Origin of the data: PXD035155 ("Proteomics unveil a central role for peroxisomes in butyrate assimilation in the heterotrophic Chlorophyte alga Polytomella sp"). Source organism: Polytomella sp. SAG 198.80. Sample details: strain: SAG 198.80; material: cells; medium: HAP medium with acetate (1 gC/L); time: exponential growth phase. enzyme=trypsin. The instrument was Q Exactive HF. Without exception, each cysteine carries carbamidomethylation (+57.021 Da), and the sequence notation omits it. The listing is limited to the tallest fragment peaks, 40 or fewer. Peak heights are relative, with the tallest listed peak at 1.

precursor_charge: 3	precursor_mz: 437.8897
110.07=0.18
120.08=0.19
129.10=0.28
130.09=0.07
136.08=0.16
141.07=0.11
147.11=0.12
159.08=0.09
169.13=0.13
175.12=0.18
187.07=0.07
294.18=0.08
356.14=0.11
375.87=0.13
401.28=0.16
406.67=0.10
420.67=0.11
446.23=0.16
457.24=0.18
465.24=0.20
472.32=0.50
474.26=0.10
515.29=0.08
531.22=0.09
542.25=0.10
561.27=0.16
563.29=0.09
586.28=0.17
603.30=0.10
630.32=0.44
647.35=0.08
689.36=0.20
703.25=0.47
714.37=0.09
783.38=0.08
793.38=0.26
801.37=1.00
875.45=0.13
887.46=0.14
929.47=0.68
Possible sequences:
  ADPVKSQEYFK | 99%
Modifications: none; Chemical formula: C60H90N14O19; Theoretical neutral mass: 1310.6507 Da; Mass error: -2.6 ppm; Explained intensity: 46%; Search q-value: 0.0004; Precursor neutral mass: 1310.647 Da; Residues whose order the peaks leave open: A1-D2, P3-V4, S6-Q7
Assignments:
| m/z | ion |
|---|---|
| 801.37 | y6+ |
| 929.47 | y7+ |
| 129.10 | y1-H2O+ |
| 465.24 | y7++ |
| 120.08 | immonium F |
| 457.24 | y3+ |
| 586.28 | y4+ |
| 136.08 | immonium Y |
| 375.87 | y9+++ |
| 147.11 | y1+ |
| 563.29 | y9++ |
| 159.08 | a2+ |
| 294.18 | y2+ |
| 783.38 | y6-H2O+ |
| 130.09 | y1-NH3+ |
| 187.07 | b2+ |